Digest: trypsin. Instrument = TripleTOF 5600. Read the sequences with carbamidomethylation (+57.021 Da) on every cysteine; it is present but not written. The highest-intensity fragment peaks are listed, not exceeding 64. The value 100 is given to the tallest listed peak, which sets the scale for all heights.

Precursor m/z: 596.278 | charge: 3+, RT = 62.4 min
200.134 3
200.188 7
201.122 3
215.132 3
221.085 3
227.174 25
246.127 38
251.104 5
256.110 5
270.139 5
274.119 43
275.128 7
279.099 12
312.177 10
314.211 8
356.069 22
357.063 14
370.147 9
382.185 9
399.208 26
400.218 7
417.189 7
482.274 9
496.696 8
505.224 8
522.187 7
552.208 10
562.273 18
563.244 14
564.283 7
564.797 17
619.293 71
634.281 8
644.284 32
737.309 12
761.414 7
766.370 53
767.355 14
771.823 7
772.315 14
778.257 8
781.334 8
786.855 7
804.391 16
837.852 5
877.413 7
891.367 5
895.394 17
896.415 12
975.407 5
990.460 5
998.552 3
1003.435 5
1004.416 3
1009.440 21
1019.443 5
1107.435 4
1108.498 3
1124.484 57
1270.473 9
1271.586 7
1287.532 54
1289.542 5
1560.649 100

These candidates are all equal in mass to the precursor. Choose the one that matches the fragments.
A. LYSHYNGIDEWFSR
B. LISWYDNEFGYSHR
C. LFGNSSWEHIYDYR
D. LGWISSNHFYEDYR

The peptide is LISWYDNEFGYSHR (B). Count of matched b and y ions: 1 for A, 15 for B, 0 for C and 0 for D.

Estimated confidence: 99%
Peak labels:
m/z 312.177: y2
m/z 399.208: y3
m/z 562.273: y4
m/z 619.293: y5
m/z 766.370: y6
m/z 895.394: y7
m/z 1009.440: y8
m/z 505.224: y8²⁺
m/z 1124.484: y9
m/z 1287.532: y10
m/z 644.284: y10²⁺
m/z 737.309: y11²⁺
m/z 1560.649: y12
m/z 227.174: b2
m/z 314.211: b3
m/z 382.185: y3-NH3
m/z 1107.435: y9-NH3
m/z 771.823: y12-H2O²⁺
m/z 772.315: y12-NH3²⁺
m/z 482.274: b4-H2O
m/z 1003.435: b8-H2O
m/z 201.122: internal IS
m/z 251.104: internal YS
m/z 256.110: internal SW-H2O
m/z 274.119: internal SW
m/z 279.099: internal YD
m/z 552.208: internal SWYD